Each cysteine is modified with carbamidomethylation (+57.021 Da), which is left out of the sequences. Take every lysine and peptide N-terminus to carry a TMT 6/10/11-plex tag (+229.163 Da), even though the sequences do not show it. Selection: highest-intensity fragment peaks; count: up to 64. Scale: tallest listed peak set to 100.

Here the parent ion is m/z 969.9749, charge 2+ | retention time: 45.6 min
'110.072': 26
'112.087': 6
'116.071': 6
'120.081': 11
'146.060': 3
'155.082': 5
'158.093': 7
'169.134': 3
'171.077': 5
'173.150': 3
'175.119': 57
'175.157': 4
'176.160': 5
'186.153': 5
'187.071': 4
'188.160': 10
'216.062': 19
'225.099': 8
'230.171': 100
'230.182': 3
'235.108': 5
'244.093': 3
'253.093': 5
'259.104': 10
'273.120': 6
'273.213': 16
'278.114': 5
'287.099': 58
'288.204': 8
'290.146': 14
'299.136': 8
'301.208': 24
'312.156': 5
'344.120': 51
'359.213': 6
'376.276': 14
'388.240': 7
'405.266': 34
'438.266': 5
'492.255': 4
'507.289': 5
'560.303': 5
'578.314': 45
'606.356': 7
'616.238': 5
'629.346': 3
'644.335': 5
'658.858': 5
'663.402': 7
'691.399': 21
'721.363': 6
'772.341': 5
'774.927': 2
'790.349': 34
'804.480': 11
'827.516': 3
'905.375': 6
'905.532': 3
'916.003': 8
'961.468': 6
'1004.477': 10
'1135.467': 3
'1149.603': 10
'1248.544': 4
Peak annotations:
* 175.119 = y1
* 290.146 = y2
* 790.349 = y6
* 905.375 = y7
* 1135.467 = y9
* 1248.544 = y10
* 301.208 = b1
* 388.240 = b2
* 578.314 = b3
* 691.399 = b4
* 804.480 = b5
* 905.532 = b6
* 1149.603 = b8
* 158.093 = y1-NH3
* 273.120 = y2-NH3
* 772.341 = y6-H2O
* 560.303 = b3-H2O
* 273.213 = a1
* 663.402 = a4
* 961.468 = parent-NH3²⁺
* 225.099 = HS internal
* 235.108 = SF internal
* 253.093 = DH internal
* 278.114 = SW(kyn) internal
* 110.072 = H immonium
* 112.087 = R-NH3 immonium
* 120.081 = F immonium
* 230.171 = whole tag
Suggested sequence: ASW(kyn)ILTEDHSFEDR
How sure: high, 90%
PTMs: oxidation to kynurenine on W3 | Chemical formula: C82[13C]4H128N21[15N]O29 | Intensity explained: 57% | Backbone bonds with an ion: 10 of 13 | From protein: Ryanodine receptor 1 (Ryr1, E9PZQ0) | Species: Mus musculus | Observed mass: 1937.935 Da

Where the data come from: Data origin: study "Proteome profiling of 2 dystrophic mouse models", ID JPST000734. Species sampled: Mus musculus. Sample conditions: strain: C57BL/6 background; material: tibialis anterior muscle; health: mixed: healthy and Duchenne muscular dystrophy models; time: 16 weeks of age; multiplexed genotypes: wild type, mdx, mdx52 (3 mice each); fraction: IEF fraction 33. Protease used: trypsin. Spectra were acquired by HCD fragmentation; the instrument was Q Exactive.